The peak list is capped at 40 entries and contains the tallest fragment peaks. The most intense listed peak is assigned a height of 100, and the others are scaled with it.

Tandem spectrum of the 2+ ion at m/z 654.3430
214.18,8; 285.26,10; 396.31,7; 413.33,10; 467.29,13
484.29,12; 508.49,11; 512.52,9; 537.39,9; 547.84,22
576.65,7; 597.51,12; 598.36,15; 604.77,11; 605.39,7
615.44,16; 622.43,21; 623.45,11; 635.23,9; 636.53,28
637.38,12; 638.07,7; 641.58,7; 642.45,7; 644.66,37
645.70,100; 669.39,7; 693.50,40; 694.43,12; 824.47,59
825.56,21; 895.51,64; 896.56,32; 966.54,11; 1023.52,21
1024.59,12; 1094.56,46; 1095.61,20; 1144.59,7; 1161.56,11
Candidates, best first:
1. VNAQAMANTFIK 0.99
Molecular formula: C57H94N16O17S
Theoretical neutral mass: 1306.6704 Da
Intensity explained: 81%
Bonds covered: 9 of 11
Precursor neutral mass: 1306.671 Da
Fragment ions:
* 508.49 = y4
* 622.43 = y5
* 693.50 = y6
* 824.47 = y7
* 895.51 = y8
* 1023.52 = y9
* 512.52 = y9^2
* 1094.56 = y10
* 547.84 = y10^2
* 604.77 = y11^2
* 214.18 = b2
* 285.26 = b3
* 413.33 = b4
* 484.29 = b5
* 615.44 = b6
* 1161.56 = b11
* 605.39 = y5-NH3
* 396.31 = b4-NH3
* 467.29 = b5-NH3
* 598.36 = b6-NH3
* 669.39 = b7-NH3
* 1144.59 = b11-NH3
* 645.70 = p-H2O^2
* 623.45 = y5 iso1
* 694.43 = y6 iso1
* 825.56 = y7 iso1
* 896.56 = y8 iso1
* 1024.59 = y9 iso1
* 1095.61 = y10 iso1

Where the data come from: Organisms in this study: Bathymodiolus thermophilus and Bathymodiolus azoricus. Sample conditions: material: gill tissue. Digestion was done with trypsin. Fragment masses are of low resolution, good to about 0.5 m/z.